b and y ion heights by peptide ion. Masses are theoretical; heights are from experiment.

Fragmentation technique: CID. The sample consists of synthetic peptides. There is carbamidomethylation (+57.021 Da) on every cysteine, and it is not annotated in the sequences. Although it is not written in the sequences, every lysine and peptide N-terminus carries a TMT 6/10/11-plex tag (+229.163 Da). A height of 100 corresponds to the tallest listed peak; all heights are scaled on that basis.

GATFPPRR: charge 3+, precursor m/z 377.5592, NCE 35
120.081	34 (immonium F)
166.114	5 (y2(2+))
175.119	46 (y1)
214.640	7 (y3(2+))
263.166	100 (y4(2+))
287.192	5 (b1)
331.220	11 (y2)
336.701	17 (y5(2+))
358.229	23 (b2)
387.224	10 (y6(2+))
422.743	11 (y7(2+))
428.273	58 (y3)
459.276	96 (b3)
478.779	40 (b7(2+))
525.326	36 (y4)
606.345	73 (b4)
800.450	1 (b6)

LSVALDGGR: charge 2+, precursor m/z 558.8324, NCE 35
175.119	6 (y1)
289.162	72 (y3)
343.254	10 (b1)
344.193	1 (y7(2+))
404.189	2 (y4)
430.286	7 (b2)
517.273	2 (y5)
529.355	10 (b3)
588.310	6 (y6)
600.392	15 (b4)
687.378	5 (y7)
713.476	12 (b5)
774.410	21 (y8)
828.503	100 (b6)
885.524	3 (b7)
942.546	5 (b8)

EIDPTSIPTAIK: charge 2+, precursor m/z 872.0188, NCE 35
359.213	8 (b1)
376.276	10 (y1)
472.297	8 (b2)
489.360	6 (y2)
560.397	5 (y3)
587.324	100 (b3)
661.445	1 (y4)
758.497	53 (y5)
785.424	3 (b5)
958.613	4 (y7)
985.540	20 (b7)
1059.661	2 (y8)
1156.714	90 (y9)
1183.641	1 (b9)
1254.678	3 (b10)
1271.741	6 (y10)
1367.762	7 (b11)
1384.825	4 (y11)

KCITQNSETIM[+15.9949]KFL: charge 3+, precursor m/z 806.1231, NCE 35
430.775	5 (b3(2+))
481.299	15 (b4(2+))
545.328	15 (b5(2+))
563.823	5 (y7(2+))
587.428	5 (b1)
602.350	40 (b6(2+))
636.428	15 (y3)
645.866	20 (b7(2+))
710.387	75 (b8(2+))
747.459	25 (b2)
760.911	70 (b9(2+))
778.913	100 (y11(2+))
783.464	20 (y4)
817.453	25 (b10(2+))
860.543	5 (b3)
890.971	10 (b11(2+))
896.548	10 (y5)
961.591	5 (b4)
997.595	15 (y6)
1089.649	10 (b5)
1126.638	5 (y7)
1213.670	15 (y8)

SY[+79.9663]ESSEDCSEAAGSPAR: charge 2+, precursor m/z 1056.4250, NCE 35
317.202	2 (b1)
343.209	7 (y3)
430.241	6 (y4)
487.262	13 (y5)
558.299	12 (y6)
560.232	3 (b2)
629.337	28 (y7)
689.274	17 (b3)
758.379	15 (y8)
776.307	5 (b4)
845.411	15 (y9)
863.339	2 (b5)
992.381	26 (b6)
1005.442	100 (y10)
1107.408	88 (b7)
1120.469	26 (y11)
1249.511	9 (y12)
1267.439	6 (b8)
1336.543	13 (y13)
1423.575	20 (y14)
1483.513	11 (b10)
1552.618	5 (y15)
1554.550	10 (b11)
1625.588	14 (b12)
1682.609	5 (b13)
1769.641	3 (b14)
1795.648	2 (y16)
1937.731	5 (b16)

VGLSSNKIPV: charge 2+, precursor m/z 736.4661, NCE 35
329.239	3 (b1)
386.260	2 (b2)
499.344	4 (b3)
572.350	5 (y9(2+))
572.858	47 (b7(2+))
586.376	2 (b4)
629.400	100 (b8(2+))
673.408	1 (b5)
677.927	5 (b9(2+))
685.481	1 (y4)
787.451	2 (b6)
799.524	1 (y5)
886.556	2 (y6)
973.588	4 (y7)
1143.693	6 (y9)
1144.709	2 (b7)
1257.793	3 (b8)

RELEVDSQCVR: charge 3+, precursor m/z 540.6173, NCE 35
175.119	5 (y1)
193.639	2 (b1(2+))
258.161	7 (b2(2+))
274.187	2 (y2)
314.703	4 (b3(2+))
325.158	1 (y5(2+))
379.224	39 (b4(2+))
386.271	1 (b1)
428.758	8 (b5(2+))
434.218	9 (y3)
486.272	100 (b6(2+))
515.314	1 (b2)
529.788	8 (b7(2+))
562.277	7 (y4)
593.817	17 (b8(2+))
628.398	21 (b3)
649.309	68 (y5)
673.832	28 (b9(2+))
723.366	11 (b10(2+))
757.441	3 (b4)
764.336	22 (y6)
856.509	1 (b5)
863.404	11 (y7)
971.536	2 (b6)
992.447	1 (y8)
1105.531	3 (y9)

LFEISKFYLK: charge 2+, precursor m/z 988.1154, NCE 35
343.254	27 (b1)
376.276	50 (y1)
489.360	36 (y2)
490.323	33 (b2)
578.878	8 (y5(2+))
588.873	11 (b6(2+))
619.365	100 (b3)
622.394	13 (y6(2+))
652.423	45 (y3)
662.407	26 (b7(2+))
678.936	43 (y7(2+))
732.449	40 (b4)
743.939	92 (b8(2+))
799.492	77 (y4)
800.481	49 (b9(2+))
816.992	60 (y9(2+))
819.481	20 (b5)
1156.749	30 (y5)
1176.739	43 (b6)
1243.781	85 (y6)
1323.808	39 (b7)
1356.865	51 (y7)
1485.908	27 (y8)
1486.871	55 (b8)
1599.955	42 (b9)
1632.977	41 (y9)

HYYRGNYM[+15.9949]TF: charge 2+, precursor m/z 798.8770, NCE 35
367.229	50 (b1)
530.292	25 (b2)
592.296	25 (b7(2+))
665.814	50 (b8(2+))
693.356	100 (b3)
716.337	100 (b9(2+))
1067.462	25 (y8)
1230.525	50 (y9)

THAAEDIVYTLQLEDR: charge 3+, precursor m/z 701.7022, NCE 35
270.161	7 (b3(2+))
290.146	10 (y2)
305.679	5 (b4(2+))
370.200	7 (b5(2+))
419.188	12 (y3)
427.714	100 (b6(2+))
468.277	10 (b2)
484.256	90 (b7(2+))
519.267	10 (y8(2+))
532.273	22 (y4)
533.790	61 (b8(2+))
539.314	5 (b3)
610.351	32 (b4)
615.322	27 (b9(2+))
625.343	2 (y10(2+))
660.331	29 (y5)
665.846	12 (b10(2+))
682.856	7 (y11(2+))
722.388	2 (b11(2+))
739.394	2 (b5)
773.415	27 (y6)
786.417	34 (b12(2+))
842.959	24 (b13(2+))
854.421	7 (b6)
874.463	34 (y7)
907.480	22 (b14(2+))
964.994	5 (b15(2+))
967.505	7 (b7)
1037.526	39 (y8)
1066.573	10 (b8)
1136.595	15 (y9)
1229.636	76 (b9)
1249.679	2 (y10)

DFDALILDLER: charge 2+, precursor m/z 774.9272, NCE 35
304.162	2 (y2)
345.197	18 (b1)
417.246	68 (y3)
492.266	9 (b2)
529.298	4 (y9(2+))
532.273	5 (y4)
602.832	4 (y10(2+))
607.292	98 (b3)
645.357	65 (y5)
678.330	25 (b4)
758.441	18 (y6)
791.414	44 (b5)
871.525	9 (y7)
904.498	40 (b6)
942.562	100 (y8)
1017.582	19 (b7)
1057.589	7 (y9)
1132.609	77 (b8)
1204.657	14 (y10)
1245.693	7 (b9)
1374.735	12 (b10)

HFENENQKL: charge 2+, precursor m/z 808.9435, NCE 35
367.229	57 (b1)
487.777	11 (y6(2+))
489.360	30 (y2)
514.298	32 (b2)
617.418	24 (y3)
643.340	65 (b3)
731.461	100 (y4)
743.396	19 (b8(2+))
757.383	24 (b4)
860.504	16 (y5)
886.426	24 (b5)
974.547	43 (y6)
1000.469	8 (b6)
1103.589	24 (y7)
1128.527	11 (b7)
1250.658	30 (y8)

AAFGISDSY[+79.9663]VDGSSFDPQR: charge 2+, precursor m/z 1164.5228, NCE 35
372.244	9 (b2)
400.230	64 (y3)
504.723	3 (y9(2+))
515.257	7 (y4)
519.313	12 (b3)
554.257	1 (y10(2+))
576.334	16 (b4)
662.326	9 (y5)
675.772	4 (y11(2+))
689.418	20 (b5)
719.288	2 (y12(2+))
749.358	9 (y6)
776.450	12 (b6)
820.317	2 (y14(2+))
836.390	6 (y7)
876.859	9 (y15(2+))
891.477	67 (b7)
893.411	100 (y8)
905.370	6 (y16(2+))
978.509	9 (b8)
1008.438	16 (y9)
1014.423	7 (y18(2+))
1107.506	30 (y10)
1221.539	6 (b9)
1320.607	18 (b10)
1350.536	8 (y11)
1435.634	70 (b11)
1437.568	41 (y12)
1492.656	10 (b12)
1552.595	6 (y13)
1579.688	3 (b13)
1639.627	17 (y14)
1666.720	2 (b14)
1752.711	2 (y15)
1809.733	6 (y16)
1813.788	6 (b15)
1928.815	65 (b16)
1956.801	5 (y17)